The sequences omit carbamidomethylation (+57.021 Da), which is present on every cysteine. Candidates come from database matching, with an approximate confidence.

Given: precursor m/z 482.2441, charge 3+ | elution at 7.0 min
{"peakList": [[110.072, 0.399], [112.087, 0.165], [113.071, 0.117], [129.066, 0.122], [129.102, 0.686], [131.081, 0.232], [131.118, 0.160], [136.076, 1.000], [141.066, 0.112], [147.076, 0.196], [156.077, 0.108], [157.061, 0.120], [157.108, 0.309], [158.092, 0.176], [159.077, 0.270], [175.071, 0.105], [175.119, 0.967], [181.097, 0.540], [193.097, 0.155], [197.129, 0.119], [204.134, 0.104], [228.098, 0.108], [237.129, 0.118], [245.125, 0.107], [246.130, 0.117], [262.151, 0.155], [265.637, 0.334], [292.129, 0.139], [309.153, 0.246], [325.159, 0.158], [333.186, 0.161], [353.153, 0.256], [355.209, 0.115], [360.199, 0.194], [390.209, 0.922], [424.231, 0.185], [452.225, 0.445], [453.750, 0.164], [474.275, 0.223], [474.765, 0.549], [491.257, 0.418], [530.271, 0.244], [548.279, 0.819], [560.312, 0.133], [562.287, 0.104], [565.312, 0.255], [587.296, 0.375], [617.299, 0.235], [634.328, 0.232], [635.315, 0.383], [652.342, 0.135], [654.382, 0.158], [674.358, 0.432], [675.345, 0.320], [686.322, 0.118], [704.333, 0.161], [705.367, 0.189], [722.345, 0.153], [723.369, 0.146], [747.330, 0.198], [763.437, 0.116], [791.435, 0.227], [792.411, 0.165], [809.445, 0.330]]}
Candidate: TGGHVLSASSGTGASR
Assignment confidence: 99%
Competing matches: nothing close
Mods: none
Intensity explained: 58%
Backbone bonds with an ion: 13 of 15
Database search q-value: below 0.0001
Precursor neutral mass: 1443.710 Da
Residues the ladder does not order: T1-G2, G3-H4
Annotated peaks: 110.072: Imm-H | 112.087: Imm-R-NH3 | 129.066: int(GA) | 131.081: a2 | 141.066: b2-H2O | 147.076: int(SS-CO) | 157.061: int(SS-H2O) | 157.108: y1-H2O | 158.092: y1-NH3 | 159.077: b2 | 175.071: int(SS) | 175.119: y1 | 237.129: y5-H2O++ | 245.125: y2-NH3 | 246.130: y5++ | 262.151: y2 | 265.637: y6-H2O++ | 309.153: y7-H2O++ | 333.186: y3 | 353.153: b4 | 390.209: y4 | 424.231: a5 | 452.225: b5 | 491.257: y5 | 530.271: y6-H2O | 548.279: y6 | 565.312: b6 | 617.299: y7-H2O | 634.328: b7-H2O | 635.315: y7 | 652.342: b7 | 704.333: y8-H2O | 705.367: b8-H2O | 722.345: y8 | 723.369: b8 | 792.411: b9-H2O

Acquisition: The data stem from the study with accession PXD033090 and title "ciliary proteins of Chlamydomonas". The sample was prepared from Chlamydomonas reinhardtii. Sample details: strain: 21gr (CC-1690, mt+); genotype: wild type; material: cilia. Digest: trypsin. For these measurements the instrument was Q Exactive HF and fragmentation was done by HCD.